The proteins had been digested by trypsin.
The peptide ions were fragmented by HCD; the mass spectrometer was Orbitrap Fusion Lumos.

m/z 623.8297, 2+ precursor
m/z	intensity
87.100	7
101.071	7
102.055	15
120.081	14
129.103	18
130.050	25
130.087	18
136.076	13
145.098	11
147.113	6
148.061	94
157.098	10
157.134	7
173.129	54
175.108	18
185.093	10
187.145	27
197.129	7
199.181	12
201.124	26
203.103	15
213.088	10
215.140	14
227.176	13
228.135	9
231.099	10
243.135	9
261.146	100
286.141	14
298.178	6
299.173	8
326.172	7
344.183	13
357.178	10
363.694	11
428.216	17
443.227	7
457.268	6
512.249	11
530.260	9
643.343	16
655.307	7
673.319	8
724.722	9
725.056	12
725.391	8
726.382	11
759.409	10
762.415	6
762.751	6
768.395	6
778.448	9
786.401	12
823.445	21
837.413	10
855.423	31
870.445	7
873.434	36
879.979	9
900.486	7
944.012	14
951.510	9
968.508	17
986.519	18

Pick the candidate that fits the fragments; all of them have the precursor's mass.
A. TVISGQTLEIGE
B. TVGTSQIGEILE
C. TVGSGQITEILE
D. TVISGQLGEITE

Option: C; peptide: TVGSGQITEILE. Matched b and y ion counts: 2 for A, 5 for B, 7 for C and 2 for D.

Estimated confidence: 99%
Interpreted peaks:
  261.146 y2
  148.061 y1
  173.129 a2
  873.434 b9
  855.423 b9-H2O
  187.145 int(IT-CO)
  201.124 b2
  130.050 y1-H2O
  129.103 int(VG-CO)
  986.519 b10
  968.508 b10-H2O
  643.343 b7
  102.055 imm(E)
  203.103 int(TE-CO)
  215.140 int(IT)
  344.183 int(ITE)
  227.176 int(IL)
  199.181 int(IL-CO)
  512.249 b6-H2O
  726.382 b8-H2O
  213.088 int(TE-H2O)
  231.099 int(TE)
  157.098 int(VG)
  530.260 b6
  243.135 y2-H2O
  299.173 int(GQI)
  326.172 int(ITE-H2O)
  197.129 int(IT-H2O)
  101.071 imm(Q)
  457.268 int(ITEI)